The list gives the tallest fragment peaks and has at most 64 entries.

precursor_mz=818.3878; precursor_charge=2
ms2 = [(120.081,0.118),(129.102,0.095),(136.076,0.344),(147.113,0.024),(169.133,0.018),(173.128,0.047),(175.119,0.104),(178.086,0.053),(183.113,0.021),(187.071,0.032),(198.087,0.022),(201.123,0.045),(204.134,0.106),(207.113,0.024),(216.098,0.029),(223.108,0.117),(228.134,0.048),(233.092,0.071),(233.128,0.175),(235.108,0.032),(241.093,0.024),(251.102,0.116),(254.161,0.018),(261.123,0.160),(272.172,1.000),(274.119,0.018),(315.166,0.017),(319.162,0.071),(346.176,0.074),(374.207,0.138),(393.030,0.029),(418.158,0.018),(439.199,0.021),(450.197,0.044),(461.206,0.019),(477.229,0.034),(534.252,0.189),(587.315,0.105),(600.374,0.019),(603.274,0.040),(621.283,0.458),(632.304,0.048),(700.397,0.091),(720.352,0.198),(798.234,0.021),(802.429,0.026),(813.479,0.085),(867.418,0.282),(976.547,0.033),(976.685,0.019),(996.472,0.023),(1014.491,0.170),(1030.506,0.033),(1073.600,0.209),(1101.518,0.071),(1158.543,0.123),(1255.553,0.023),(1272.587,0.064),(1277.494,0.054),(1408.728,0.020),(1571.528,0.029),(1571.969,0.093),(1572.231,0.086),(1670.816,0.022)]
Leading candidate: YSLNGSFFVSGGTDGK, 99%
Modifications: none
Chemical formula: C73H106N18O25
Mass error: +2.1 ppm
Matched intensity: 53%
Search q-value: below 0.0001
Protein: WD-repeat protein, putative (A0A3Q0KHR2)
Protein positions: 196-211
Neutral mass: 1634.761 Da
Residues the ladder does not order: Y1-S2, G12-T13
Assignments:
* 147.113 = y1
* 204.134 = y2
* 319.162 = y3
* 477.229 = y5
* 534.252 = y6
* 621.283 = y7
* 720.352 = y8
* 867.418 = y9
* 1014.491 = y10
* 1101.518 = y11
* 1158.543 = y12
* 1272.587 = y13
* 251.102 = b2
* 129.102 = y1-H2O
* 603.274 = y7-H2O
* 996.472 = y10-H2O
* 1255.553 = y13-NH3
* 233.092 = b2-H2O
* 346.176 = b3-H2O
* 461.206 = b4-NH3
* 223.108 = a2
* 173.128 = internal SL-CO
* 183.113 = internal SL-H2O
* 198.087 = internal GGT-H2O
* 201.123 = internal SL
* 207.113 = internal SF-CO
* 216.098 = internal GGT
* 228.134 = internal LN
* 235.108 = internal SF
* 315.166 = internal SLN
* 439.199 = internal GSFF
* 120.081 = imm(F)
* 136.076 = imm(Y)

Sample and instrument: This sample is of Schistosoma mansoni origin. Sample details: material: esophageal fragment; time: adult, 45 days after mouse infection. The protease used was trypsin.